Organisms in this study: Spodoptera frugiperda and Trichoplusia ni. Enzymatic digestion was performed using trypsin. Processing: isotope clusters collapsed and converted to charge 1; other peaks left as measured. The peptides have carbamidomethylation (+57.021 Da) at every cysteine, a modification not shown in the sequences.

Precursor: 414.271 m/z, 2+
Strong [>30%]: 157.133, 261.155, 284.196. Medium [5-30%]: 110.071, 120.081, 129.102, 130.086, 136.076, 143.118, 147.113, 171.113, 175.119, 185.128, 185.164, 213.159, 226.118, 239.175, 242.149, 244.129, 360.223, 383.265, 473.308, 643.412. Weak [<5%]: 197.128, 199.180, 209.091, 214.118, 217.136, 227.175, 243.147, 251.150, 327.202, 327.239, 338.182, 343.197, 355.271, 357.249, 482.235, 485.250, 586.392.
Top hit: ALGIIVNK (very strong, 99%)
Mods: none
Molecular formula: C38H70N10O10
Share of listed intensity explained: 84%
Bonds covered: 6 of 7
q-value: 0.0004
Observed mass: 826.527 Da
Peptide ends: one end was not made by the enzyme
Peak assignments: 157.13 (a2), 261.16 (y2), 284.20 (internal LGI), 643.41 (y6), 360.22 (y3), 129.10 (y1-H2O), 185.13 (b2), 473.31 (y4), 147.11 (y1), 143.12 (internal LG-CO), 171.11 (internal LG), 242.15 (b3), 244.13 (y2-NH3), 185.16 (internal IV-CO), 130.09 (y1-NH3), 213.16 (internal IV), 383.27 (internal GIIV), 199.18 (internal II-CO), 243.15 (y2-H2O), 343.20 (y3-NH3), 586.39 (y5), 214.12 (internal VN), 227.18 (internal II), 327.20 (internal IVN)